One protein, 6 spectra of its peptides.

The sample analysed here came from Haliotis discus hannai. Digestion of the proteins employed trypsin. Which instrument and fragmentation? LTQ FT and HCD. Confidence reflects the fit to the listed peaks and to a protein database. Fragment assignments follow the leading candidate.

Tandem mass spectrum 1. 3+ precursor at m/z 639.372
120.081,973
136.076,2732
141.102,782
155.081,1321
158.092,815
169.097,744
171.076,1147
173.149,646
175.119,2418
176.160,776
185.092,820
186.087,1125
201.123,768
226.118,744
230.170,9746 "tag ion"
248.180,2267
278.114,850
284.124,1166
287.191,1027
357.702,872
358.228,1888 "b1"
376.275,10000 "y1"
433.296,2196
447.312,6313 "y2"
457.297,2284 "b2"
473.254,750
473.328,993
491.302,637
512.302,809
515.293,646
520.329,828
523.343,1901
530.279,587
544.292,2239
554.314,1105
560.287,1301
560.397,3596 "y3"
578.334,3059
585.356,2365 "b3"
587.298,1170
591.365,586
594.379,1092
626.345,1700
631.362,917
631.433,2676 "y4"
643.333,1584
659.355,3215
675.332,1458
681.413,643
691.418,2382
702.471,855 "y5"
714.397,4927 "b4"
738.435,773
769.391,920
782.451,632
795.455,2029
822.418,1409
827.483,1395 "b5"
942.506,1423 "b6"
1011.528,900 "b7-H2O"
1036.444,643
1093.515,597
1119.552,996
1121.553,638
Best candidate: [TMT6plex]-QVQELDSANAALAK[TMT6plex]
Match probability: 0.90
Could also be: -

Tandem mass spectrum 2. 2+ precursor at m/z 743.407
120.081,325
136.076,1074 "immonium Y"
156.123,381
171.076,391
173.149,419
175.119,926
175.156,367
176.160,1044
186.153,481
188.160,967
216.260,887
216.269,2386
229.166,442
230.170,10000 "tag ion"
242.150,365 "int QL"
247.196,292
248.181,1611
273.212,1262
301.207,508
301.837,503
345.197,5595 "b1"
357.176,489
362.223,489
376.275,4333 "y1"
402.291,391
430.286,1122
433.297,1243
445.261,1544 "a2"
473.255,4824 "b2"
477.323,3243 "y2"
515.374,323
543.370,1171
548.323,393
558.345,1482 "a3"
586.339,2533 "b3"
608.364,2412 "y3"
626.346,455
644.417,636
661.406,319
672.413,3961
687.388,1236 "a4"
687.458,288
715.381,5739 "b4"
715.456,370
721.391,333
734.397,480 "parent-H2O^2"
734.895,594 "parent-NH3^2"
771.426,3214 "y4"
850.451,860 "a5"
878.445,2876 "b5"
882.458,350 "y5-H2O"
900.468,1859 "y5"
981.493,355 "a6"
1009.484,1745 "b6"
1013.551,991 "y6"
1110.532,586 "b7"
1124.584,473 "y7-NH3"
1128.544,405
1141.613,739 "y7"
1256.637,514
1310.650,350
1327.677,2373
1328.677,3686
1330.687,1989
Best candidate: [TMT6plex]-DQLEYMTK[TMT6plex]
Match probability: 0.99
Could also be: -

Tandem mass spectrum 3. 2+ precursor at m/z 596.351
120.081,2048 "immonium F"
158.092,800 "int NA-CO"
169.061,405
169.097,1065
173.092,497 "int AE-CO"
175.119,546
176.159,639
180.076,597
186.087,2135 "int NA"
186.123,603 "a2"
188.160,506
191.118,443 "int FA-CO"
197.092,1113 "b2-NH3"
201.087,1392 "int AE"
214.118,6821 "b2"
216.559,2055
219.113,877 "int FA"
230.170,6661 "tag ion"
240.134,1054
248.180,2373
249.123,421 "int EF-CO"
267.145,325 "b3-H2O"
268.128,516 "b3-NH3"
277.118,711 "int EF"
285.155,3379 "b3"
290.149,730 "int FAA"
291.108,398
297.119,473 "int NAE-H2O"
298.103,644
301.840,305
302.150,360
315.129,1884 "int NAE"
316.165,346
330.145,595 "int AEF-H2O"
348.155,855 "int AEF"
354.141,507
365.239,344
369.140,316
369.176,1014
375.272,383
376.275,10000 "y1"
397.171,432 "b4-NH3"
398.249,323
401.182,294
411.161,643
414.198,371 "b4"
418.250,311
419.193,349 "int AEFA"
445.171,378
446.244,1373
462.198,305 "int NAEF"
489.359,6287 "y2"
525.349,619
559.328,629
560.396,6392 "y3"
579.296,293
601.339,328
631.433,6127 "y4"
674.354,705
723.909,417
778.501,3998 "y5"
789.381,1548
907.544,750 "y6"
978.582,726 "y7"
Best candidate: VNAEFAALK[TMT6plex]
Match probability: 0.99
Could also be: -

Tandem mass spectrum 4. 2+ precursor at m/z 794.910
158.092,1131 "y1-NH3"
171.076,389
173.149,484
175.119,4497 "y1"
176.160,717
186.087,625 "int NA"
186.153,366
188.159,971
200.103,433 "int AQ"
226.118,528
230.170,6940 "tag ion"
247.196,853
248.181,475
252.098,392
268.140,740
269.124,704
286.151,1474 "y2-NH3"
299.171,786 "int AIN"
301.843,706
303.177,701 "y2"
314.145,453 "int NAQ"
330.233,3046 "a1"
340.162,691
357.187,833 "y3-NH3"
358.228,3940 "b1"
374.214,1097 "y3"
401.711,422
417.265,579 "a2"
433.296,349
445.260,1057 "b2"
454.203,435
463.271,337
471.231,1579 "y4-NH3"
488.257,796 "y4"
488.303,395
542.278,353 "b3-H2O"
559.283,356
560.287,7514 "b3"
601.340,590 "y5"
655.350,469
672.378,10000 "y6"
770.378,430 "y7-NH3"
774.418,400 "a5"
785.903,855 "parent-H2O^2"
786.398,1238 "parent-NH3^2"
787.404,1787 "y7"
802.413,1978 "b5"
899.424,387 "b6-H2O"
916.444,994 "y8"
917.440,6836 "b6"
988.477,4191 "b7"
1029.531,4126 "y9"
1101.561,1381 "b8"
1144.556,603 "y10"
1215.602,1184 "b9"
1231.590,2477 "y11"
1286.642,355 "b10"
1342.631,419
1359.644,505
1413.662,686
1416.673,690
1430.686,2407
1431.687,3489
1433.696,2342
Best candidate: [TMT6plex]-QSDLEDAINAQR
Match probability: 0.99
Could also be: -

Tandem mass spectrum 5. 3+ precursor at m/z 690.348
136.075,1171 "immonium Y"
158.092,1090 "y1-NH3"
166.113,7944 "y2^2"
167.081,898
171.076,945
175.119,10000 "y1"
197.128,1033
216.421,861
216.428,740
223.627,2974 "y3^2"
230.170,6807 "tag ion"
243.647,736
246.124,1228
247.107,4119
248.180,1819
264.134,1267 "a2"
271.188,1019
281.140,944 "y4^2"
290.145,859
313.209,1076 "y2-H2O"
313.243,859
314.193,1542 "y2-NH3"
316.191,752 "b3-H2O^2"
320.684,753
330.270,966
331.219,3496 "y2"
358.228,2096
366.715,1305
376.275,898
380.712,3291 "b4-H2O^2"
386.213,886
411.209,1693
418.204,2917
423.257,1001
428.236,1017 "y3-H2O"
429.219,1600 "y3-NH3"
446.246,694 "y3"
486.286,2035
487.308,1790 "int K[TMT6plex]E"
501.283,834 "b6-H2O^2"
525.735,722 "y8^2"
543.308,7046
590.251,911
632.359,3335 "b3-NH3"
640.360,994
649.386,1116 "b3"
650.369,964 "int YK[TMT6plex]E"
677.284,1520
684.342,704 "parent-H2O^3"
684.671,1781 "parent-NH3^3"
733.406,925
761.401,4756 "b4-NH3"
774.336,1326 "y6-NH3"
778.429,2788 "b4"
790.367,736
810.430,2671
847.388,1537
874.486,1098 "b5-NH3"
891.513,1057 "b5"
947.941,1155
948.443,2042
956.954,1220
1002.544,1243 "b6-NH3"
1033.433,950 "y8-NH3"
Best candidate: QYK[TMT6plex]EIQMQTEDDRR
Match probability: 0.99
Could also be: -

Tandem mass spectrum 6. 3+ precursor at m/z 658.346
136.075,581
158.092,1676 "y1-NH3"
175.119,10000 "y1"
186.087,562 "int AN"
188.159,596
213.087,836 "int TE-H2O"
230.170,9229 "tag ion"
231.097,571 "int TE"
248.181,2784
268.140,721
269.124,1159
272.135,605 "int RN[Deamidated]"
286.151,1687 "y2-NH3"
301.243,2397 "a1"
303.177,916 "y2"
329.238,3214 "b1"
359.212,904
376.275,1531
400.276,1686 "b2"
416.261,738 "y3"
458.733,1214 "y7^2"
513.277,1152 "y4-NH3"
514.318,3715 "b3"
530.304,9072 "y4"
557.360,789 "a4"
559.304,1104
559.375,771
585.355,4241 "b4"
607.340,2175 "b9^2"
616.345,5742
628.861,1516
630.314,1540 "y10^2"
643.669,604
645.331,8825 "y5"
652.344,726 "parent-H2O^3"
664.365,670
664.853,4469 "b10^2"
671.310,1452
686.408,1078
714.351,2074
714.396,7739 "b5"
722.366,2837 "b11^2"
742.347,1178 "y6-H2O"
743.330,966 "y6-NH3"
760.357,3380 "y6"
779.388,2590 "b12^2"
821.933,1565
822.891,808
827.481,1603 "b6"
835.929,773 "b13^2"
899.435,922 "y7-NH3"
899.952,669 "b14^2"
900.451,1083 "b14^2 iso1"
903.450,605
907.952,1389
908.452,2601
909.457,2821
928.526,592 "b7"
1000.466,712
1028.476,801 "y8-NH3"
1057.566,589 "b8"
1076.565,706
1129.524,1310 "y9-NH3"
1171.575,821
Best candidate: [TMT6plex]-VANAELTERN[Deamidated]DNLQR
Match probability: 0.99
Could also be: -

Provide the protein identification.
Paramyosin (A0A286QYA2).

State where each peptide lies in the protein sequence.
DQLEYMTK (127-134), QVQELDSANAALAK (212-225), VNAEFAALK (286-294), VANAELTERNDNLQR (408-422), QSDLEDAINAQR (661-672), QYKEIQMQTEDDRR (769-782).

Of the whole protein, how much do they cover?
72 of the 860 residues, or 8%.